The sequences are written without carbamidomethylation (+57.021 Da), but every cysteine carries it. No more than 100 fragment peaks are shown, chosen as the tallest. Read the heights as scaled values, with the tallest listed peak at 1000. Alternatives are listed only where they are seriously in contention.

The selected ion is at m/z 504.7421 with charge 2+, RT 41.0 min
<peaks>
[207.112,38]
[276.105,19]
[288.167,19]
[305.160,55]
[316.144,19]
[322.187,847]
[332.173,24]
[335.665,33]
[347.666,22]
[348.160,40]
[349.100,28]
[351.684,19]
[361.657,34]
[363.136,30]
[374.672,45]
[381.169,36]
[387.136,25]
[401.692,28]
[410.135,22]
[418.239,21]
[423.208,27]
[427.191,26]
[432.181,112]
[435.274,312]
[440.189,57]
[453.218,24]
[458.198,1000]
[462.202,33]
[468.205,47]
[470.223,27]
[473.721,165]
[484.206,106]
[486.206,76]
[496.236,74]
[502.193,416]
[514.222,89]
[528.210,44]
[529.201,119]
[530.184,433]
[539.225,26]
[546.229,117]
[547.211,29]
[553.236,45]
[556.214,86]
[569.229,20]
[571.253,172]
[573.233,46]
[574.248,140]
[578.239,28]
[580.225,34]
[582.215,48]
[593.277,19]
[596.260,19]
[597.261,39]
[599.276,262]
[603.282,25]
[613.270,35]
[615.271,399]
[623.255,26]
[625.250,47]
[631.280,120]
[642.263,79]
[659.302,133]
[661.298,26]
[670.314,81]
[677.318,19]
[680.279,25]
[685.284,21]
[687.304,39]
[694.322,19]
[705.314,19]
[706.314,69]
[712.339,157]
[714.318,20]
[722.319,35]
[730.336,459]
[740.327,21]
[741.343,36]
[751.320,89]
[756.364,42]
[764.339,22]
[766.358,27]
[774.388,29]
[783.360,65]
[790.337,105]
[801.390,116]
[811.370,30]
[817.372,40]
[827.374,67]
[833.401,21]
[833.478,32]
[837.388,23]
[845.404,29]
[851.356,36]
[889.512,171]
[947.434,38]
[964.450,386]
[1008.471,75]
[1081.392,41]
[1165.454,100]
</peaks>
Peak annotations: y2 +FR (322.187), y3 +L (435.274), y4 +D(+23.96) (574.248), y6 +VT (774.388), y7 +A (845.404), y7++ (423.208), b6 (687.304), y2-NH3 (305.160), y3-NH3 (418.239), y6-H2O (756.364), a2 (207.112), a6 (659.302), parent-NH3++ (496.236), parent (1008.471)
Interpretation: YAVTDLFR plus an aluminium ion in place of three protons (+23.958 Da), site not determined
P(correct): 90%
Source protein: Large ribosomal subunit protein bL17 (rplQ, A5FN14)
Species: Flavobacterium johnsoniae
Measured neutral mass: 1007.470 Da

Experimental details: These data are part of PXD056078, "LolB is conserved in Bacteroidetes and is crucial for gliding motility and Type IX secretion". The sample was sourced from Flavobacterium johnsoniae. The digestion used trypsin. The spectra were recorded on timsTOF Pro.